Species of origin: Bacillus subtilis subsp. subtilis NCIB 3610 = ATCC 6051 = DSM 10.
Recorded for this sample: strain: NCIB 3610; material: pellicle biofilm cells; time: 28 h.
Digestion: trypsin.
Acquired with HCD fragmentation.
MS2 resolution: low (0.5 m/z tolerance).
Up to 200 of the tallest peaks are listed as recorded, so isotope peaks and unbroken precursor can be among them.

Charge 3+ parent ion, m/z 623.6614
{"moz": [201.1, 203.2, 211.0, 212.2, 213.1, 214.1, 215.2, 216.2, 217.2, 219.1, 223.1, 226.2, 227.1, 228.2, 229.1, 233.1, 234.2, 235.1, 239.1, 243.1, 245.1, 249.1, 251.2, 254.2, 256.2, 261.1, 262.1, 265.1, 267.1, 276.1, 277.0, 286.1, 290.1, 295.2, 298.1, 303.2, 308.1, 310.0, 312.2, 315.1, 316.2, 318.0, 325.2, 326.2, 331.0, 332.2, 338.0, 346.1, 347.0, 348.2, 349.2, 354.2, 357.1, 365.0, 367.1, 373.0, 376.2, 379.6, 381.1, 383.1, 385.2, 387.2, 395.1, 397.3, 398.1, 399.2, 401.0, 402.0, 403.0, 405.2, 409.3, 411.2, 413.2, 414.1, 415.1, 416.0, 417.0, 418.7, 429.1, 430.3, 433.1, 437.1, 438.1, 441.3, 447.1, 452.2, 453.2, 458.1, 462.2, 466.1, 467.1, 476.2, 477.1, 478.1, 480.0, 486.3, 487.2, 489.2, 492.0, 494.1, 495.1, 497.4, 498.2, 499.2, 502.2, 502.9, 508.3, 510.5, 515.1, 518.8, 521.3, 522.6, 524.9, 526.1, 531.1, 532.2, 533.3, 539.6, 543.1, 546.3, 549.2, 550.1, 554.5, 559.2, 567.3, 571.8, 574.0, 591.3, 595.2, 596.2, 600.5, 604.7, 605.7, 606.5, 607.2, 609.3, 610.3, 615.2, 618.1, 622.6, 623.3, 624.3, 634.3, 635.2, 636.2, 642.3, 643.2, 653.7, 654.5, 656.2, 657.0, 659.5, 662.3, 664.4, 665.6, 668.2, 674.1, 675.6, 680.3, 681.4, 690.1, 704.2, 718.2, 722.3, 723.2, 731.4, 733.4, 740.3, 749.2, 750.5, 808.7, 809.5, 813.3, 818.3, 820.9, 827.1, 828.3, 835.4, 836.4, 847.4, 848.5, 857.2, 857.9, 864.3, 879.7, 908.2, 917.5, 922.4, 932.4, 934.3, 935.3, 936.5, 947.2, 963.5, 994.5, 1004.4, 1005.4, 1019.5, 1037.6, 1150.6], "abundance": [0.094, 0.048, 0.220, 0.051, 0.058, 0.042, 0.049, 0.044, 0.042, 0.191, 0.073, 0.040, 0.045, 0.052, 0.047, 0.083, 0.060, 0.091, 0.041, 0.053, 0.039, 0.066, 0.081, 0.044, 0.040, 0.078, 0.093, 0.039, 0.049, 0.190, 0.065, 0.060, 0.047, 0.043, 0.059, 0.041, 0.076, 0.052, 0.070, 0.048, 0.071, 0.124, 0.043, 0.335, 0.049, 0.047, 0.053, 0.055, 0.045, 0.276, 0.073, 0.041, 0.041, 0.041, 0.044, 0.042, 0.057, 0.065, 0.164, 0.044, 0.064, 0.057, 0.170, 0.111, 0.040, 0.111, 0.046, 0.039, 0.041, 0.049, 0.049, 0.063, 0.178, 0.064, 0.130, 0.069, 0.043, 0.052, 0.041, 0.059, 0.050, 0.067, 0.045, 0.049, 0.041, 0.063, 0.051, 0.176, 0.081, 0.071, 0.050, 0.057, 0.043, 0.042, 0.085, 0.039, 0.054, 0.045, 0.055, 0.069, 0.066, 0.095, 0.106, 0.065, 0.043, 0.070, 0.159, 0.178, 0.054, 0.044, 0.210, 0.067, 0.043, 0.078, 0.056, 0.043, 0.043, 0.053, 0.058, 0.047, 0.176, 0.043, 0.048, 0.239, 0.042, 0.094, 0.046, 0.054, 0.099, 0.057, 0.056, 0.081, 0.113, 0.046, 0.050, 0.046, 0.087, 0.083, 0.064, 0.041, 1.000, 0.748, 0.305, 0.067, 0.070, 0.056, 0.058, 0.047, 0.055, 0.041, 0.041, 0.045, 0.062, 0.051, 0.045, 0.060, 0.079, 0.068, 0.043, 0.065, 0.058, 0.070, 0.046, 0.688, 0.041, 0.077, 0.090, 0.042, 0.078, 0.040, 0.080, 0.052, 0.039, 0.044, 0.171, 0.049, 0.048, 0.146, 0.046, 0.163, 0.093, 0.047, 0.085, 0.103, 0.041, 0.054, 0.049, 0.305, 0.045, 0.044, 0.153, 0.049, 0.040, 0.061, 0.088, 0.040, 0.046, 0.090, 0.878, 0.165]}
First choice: GKLDM(ox)LFLADSLSIDSK, 0.99
Theoretical neutral mass: 1867.9601 Da | Precursor mass error: +1.2 ppm | Explained intensity: 5% | From protein: N-acetyl-S-(2-succino)cysteine monooxygenase (scmK, P54950) | Location: 50-66 | Protein's organism: Bacillus subtilis | Precursor neutral mass: 1867.962 Da | Order taken from the database: G1-L6, F7-L8, I14-K17
Fragment matches: y5 at 549.2; y9 at 935.3; y8 at 864.3; y16+++ or b11++ at 604.7; y4 at 462.2; b6 at 674.1; y7 at 749.2; y6 at 662.3; y9 iso1 at 936.5; b9 at 1005.4; y5 iso1 at 550.1